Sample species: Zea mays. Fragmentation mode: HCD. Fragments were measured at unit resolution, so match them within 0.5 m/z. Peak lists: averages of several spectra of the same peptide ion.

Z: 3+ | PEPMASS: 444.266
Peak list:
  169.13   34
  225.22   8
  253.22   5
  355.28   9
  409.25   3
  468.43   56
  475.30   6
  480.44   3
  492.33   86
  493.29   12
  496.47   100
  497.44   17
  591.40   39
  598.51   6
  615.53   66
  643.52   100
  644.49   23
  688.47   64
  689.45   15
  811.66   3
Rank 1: RLLLFPVTESR (confidence 0.90)
Modifications: none
Chemical formula: C61H103N17O16
Calculated monoisotopic mass: 1329.7769 Da
Explained intensity: 81%
Order not fixed by the main ion series: R1-L4, T8-R11
Marked peaks:
253.22 b2-NH3
355.28 a3
409.25 y7-H2O²⁺
468.43 a4
492.33 y4
493.29 y4 13C
496.47 b4
497.44 b4 13C
591.40 y5
643.52 b5
644.49 b5 13C
688.47 y6
689.45 y6 13C
811.66 a7